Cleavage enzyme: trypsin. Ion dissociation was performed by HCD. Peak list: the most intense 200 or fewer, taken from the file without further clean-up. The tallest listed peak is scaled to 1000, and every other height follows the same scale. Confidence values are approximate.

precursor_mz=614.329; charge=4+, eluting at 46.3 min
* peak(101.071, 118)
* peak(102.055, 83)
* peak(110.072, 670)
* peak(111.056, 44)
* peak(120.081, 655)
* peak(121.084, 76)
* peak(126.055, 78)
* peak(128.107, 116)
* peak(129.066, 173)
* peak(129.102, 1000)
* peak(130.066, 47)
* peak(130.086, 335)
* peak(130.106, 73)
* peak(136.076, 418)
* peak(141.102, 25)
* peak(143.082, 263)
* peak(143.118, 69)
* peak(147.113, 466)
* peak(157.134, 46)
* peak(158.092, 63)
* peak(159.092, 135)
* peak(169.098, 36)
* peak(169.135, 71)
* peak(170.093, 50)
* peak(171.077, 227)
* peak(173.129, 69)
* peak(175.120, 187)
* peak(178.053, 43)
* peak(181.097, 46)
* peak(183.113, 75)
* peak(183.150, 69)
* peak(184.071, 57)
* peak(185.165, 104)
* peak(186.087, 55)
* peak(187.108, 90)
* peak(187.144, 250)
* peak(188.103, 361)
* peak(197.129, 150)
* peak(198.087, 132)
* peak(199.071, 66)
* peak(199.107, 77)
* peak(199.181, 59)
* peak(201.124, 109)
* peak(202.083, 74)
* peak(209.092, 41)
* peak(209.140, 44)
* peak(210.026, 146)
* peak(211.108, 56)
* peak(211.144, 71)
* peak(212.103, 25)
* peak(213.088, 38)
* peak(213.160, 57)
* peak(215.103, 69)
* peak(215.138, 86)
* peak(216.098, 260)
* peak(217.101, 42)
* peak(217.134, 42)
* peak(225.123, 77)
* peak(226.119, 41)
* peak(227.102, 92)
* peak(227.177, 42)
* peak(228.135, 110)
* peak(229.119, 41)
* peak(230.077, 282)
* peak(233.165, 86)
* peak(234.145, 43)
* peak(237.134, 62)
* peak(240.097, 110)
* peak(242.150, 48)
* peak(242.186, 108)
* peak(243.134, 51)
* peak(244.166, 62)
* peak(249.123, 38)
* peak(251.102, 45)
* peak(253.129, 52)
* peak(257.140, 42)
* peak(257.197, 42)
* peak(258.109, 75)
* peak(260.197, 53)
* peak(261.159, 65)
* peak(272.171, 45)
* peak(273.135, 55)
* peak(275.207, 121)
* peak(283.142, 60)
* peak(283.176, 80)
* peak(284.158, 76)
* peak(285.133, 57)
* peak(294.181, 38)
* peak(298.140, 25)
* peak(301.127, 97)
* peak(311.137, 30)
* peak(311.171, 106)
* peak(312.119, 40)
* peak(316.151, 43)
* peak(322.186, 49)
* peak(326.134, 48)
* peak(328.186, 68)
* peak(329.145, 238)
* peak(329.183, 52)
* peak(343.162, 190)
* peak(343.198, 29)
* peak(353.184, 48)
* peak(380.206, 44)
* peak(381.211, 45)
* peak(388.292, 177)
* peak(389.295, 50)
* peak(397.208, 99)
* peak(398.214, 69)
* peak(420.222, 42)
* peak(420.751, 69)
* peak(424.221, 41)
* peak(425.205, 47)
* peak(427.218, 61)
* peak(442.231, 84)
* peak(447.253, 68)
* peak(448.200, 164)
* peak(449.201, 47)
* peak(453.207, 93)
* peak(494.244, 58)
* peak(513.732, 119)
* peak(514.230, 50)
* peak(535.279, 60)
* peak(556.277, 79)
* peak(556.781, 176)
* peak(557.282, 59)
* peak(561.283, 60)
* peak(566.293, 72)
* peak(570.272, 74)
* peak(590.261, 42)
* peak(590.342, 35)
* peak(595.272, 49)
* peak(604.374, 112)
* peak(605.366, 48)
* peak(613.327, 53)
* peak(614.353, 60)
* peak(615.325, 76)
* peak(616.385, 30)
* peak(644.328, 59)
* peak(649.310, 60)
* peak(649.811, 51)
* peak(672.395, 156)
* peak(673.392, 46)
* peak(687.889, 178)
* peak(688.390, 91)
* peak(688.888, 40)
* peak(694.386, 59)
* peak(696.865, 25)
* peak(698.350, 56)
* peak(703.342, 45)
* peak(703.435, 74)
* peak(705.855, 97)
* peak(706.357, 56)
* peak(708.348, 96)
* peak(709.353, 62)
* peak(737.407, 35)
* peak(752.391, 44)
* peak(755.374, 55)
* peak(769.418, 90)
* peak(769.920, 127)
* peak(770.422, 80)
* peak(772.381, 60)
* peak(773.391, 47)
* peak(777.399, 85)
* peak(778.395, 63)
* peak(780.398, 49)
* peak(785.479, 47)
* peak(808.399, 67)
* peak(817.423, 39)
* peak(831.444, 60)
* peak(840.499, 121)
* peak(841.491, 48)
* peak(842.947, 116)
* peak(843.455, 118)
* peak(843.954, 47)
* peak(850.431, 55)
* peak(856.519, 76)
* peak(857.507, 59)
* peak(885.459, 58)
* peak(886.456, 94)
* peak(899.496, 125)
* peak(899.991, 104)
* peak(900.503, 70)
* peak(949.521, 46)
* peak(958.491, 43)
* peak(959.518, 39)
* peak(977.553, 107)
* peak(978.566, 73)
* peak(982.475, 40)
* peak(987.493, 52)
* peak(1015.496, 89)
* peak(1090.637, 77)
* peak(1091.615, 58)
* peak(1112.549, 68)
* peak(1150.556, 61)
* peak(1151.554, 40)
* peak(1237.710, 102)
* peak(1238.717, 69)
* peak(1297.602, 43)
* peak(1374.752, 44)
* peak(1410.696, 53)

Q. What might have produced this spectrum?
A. NTLNDVLFYHFLHHVTDLKK
Conf.: very high
Alternative assignments: -

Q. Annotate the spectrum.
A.
110.072 → imm(H)
120.081 → imm(F)
121.084 → imm(F) 13C
129.102 → y1-H2O
130.086 → y1-NH3
130.106 → y1-H2O 13C
136.076 → imm(Y)
147.113 → y1
188.103 → a2
198.087 → b2-H2O
199.071 → b2-NH3
216.098 → b2
217.101 → b2 13C
257.197 → y2-H2O
275.207 → y2
298.140 → int. VTD-H2O
311.171 → b3-H2O
316.151 → int. VTD
328.186 → int. DVL
329.145 → int. NDV
329.183 → b3
343.162 → int. LND
388.292 → y3
389.295 → y3 13C
420.751 → y7(2+)
424.221 → int. LFY
442.231 → int. LNDV
448.200 → int. FYH
449.201 → int. FYH 13C
453.207 → int. HVTD
535.279 → int. HFLH
561.283 → int. LFYH
687.889 → y11(2+)
688.390 → y11(2+) 13C
688.888 → y11(2+) 13C2
703.435 → y6
752.391 → b7-H2O
769.418 → y12(2+)
769.920 → y12(2+) 13C
770.422 → y12(2+) 13C2
840.499 → y7
842.947 → y13(2+)
843.455 → y13(2+) 13C
843.954 → y13(2+) 13C2
899.496 → y14(2+)
899.991 → y14(2+) 13C
977.553 → y8
1090.637 → y9
1237.710 → y10
1238.717 → y10 13C